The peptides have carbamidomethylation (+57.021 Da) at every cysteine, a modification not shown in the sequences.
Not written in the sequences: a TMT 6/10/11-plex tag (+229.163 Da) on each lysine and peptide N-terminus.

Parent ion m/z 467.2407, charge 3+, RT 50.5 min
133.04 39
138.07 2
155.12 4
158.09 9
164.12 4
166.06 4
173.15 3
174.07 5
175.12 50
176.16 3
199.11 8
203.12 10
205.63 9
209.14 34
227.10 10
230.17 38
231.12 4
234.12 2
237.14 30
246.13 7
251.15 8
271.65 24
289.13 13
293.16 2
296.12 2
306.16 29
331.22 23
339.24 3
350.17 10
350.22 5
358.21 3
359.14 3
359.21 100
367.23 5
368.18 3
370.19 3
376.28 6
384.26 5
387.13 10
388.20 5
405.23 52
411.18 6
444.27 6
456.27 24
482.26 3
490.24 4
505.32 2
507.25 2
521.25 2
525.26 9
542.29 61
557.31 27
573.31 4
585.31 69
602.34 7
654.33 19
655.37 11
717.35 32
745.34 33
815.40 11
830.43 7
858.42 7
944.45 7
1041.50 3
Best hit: EPECIHVMR
Conf.: 0.99
Modifications: only the fixed ones | Calculated mass: 1398.6951 Da | Precursor error: +3.7 ppm | Share of listed intensity explained: 86% | Protein: Heat shock 70 kDa protein 12A (Hspa12a, Q8K0U4) | Protein positions: 77-85 | Organism: Mus musculus | Neutral mass: 1398.700 Da
Identified fragments: 133.04 is C(cam) immonium, 158.09 is y1-NH3, 175.12 is y1, 199.11 is int. PE-CO, 203.12 is int. VM-CO, 209.14 is int. HV-CO, 227.10 is int. PE, 230.17 is whole tag, 231.12 is int. VM, 237.14 is int. HV, 251.15 is int. IH, 271.65 is y4 2+, 289.13 is y2-NH3, 306.16 is y2, 331.22 is a1, 350.22 is int. IHV, 359.21 is b1, 368.18 is int. HVM, 387.13 is int. PEC, 388.20 is y3-NH3, 405.23 is y3, 411.18 is int. CIH, 456.27 is b2, 521.25 is y8 2+, 525.26 is y4-NH3, 542.29 is y4, 557.31 is a3, 585.31 is b3, 655.37 is y5, 717.35 is a4, 745.34 is b4, 815.40 is y6, 830.43 is a5, 858.42 is b5, 944.45 is y7, 1041.50 is y8

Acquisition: The material is from Mus musculus. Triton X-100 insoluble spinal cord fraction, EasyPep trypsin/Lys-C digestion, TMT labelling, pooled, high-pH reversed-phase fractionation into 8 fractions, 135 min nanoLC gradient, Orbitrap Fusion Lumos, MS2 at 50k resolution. Recorded for this sample: material: spinal cord, Triton X-100 insoluble fraction; extract: 0.5% Triton X-100 insoluble fraction. Digestion of the proteins employed trypsin. Spectra were acquired on Orbitrap Fusion Lumos.